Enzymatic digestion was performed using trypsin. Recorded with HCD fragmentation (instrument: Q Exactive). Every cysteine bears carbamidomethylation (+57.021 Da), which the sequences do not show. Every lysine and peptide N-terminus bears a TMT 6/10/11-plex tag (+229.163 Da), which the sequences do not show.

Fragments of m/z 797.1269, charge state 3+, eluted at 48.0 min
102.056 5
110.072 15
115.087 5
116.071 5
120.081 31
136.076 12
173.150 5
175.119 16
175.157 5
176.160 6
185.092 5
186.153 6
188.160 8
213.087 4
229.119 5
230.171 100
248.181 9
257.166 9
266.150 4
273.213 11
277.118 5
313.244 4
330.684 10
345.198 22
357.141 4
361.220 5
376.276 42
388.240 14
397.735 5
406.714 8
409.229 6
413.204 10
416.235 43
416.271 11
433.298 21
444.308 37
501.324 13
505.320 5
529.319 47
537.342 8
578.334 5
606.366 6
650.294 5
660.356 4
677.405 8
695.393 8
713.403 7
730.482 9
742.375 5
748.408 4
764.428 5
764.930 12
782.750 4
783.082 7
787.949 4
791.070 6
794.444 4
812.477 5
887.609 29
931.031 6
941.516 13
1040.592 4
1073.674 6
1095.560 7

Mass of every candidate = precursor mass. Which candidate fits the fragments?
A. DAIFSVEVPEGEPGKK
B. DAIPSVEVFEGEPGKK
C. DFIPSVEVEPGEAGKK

Final answer: B, DAIPSVEVFEGEPGKK.

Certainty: 0.98
Marked peaks:
102.056 Imm-E
120.081 Imm-F
185.092 internal PS
229.119 internal VE
230.171 cleaved tag
277.118 internal FE
345.198 b1+
376.276 y1+
388.240 a2+
413.204 internal PSVE
416.235 b2+
444.308 y4++
501.324 a3+
529.319 b3+
537.342 y6++
695.393 b5-H2O+
713.403 b5+
812.477 b6+
887.609 y4+
931.031 y13++
941.516 b7+
1040.592 b8+
1073.674 y6+